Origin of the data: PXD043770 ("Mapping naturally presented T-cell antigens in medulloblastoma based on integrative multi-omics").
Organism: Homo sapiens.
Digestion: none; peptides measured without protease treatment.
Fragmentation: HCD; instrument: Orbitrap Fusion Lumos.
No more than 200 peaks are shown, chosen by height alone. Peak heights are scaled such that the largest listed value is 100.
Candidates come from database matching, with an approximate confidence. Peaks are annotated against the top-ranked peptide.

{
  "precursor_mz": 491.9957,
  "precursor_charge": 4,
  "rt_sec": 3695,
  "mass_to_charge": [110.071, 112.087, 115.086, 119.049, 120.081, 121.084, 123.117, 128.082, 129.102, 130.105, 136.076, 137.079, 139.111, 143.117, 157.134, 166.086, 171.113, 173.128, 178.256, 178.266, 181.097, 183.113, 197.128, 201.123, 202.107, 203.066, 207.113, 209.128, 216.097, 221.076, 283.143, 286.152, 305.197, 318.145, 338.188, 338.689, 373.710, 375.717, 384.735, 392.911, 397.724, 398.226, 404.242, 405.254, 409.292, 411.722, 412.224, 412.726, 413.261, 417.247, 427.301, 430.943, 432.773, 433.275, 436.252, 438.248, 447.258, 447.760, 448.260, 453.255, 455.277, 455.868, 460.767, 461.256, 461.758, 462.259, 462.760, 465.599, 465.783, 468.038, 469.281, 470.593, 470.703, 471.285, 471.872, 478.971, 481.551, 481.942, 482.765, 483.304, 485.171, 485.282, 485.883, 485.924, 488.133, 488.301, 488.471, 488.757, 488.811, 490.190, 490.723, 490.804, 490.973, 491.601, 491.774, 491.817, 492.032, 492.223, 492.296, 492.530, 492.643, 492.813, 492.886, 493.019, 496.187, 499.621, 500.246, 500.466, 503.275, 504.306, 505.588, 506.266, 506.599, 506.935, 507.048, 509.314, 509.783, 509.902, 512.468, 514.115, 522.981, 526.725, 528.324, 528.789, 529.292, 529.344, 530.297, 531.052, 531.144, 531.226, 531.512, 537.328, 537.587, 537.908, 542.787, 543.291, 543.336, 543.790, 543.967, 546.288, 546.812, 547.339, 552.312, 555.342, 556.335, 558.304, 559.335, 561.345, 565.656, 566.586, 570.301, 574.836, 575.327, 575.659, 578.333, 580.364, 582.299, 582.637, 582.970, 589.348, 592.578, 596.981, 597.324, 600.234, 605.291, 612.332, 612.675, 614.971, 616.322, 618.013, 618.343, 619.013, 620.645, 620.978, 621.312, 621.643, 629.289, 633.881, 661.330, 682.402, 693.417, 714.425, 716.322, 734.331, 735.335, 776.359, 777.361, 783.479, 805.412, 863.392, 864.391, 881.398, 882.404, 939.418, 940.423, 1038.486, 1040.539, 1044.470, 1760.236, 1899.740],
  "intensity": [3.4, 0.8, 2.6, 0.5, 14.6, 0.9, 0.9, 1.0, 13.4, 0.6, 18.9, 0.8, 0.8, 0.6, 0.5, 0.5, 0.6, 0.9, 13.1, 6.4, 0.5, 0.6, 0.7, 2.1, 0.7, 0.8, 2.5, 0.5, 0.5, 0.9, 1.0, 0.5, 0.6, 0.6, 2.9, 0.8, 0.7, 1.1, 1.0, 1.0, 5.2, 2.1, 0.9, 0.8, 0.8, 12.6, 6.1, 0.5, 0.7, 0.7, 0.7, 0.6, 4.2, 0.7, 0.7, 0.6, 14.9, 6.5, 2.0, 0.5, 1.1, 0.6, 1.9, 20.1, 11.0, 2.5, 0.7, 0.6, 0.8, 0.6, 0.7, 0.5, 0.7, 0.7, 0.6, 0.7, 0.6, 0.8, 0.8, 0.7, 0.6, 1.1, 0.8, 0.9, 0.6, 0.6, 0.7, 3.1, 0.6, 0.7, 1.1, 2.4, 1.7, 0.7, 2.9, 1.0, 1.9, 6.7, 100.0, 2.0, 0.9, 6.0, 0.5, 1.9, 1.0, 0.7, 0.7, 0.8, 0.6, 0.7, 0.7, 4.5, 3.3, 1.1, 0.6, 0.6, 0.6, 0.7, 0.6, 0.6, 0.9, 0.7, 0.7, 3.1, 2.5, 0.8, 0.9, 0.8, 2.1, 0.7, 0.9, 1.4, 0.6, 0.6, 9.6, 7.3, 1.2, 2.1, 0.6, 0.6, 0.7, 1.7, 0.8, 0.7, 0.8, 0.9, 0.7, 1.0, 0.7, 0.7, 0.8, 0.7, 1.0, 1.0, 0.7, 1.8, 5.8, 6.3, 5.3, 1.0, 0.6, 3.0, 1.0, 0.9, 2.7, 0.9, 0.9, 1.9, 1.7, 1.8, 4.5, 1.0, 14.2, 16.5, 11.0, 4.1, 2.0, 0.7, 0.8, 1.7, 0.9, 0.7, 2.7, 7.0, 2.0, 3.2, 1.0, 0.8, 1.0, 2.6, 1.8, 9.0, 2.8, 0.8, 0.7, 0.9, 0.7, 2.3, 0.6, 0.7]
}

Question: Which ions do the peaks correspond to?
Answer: y_2 +DS = 221.076; y_5 +RID = 605.291; y_6 +E = 734.331; y_7 +F = 881.398; y_8 +Y = 1044.470; b_6++ = 338.188; b_7++ +F = 411.722; b_8++ +V = 461.256; b_9++ +Y = 542.787; b_10++ +F = 616.322; b_12+++ +ER = 506.266; b_14+++ +ID = 582.299; b_15+++ +D = 620.645; y_2-H2O = 203.066; y_6-H2O = 716.322; y_7-H2O = 863.392; b_7-NH3 = 805.412; int(ER) = 286.152; int(RIDD) = 500.246; imm R-NH3 = 112.087; imm F = 120.081; imm Y = 136.076; imm F isotope = 121.084; imm Y isotope = 137.079; b_6++ isotope = 338.689; b_7++ isotope = 412.224; b_7++ 2nd isotope = 412.726; b_8++ isotope = 461.758; b_8++ 2nd isotope = 462.259; b_8++ 3rd isotope = 462.760; b_12+++ isotope = 506.599; b_12+++ 2nd isotope = 506.935; b_9++ isotope = 543.291; b_9++ 2nd isotope = 543.790; b_14+++ isotope = 582.637; b_14+++ 2nd isotope = 582.970; b_15+++ isotope = 620.978; b_15+++ 2nd isotope = 621.312; b_15+++ 3rd isotope = 621.643; y_6 isotope = 735.335; y_7-H2O isotope = 864.391; y_7 isotope = 882.404

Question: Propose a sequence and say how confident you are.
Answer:
#1 RSRGFAFVYFERIDDS, 0.99

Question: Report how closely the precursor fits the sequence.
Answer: The mass error is -0.2 ppm, as the calculated m/z is 491.9958.

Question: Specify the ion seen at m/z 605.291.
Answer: The peak at m/z 605.291 belongs to y_5, i.e. the last 5 residues (RIDDS), charge 1+.

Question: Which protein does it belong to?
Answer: Transformer-2 protein homolog alpha (TRA2A, Q13595), residues 158 to 173.

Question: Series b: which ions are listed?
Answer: b6, b7, b8, b9, b10, b12, b14 and b15.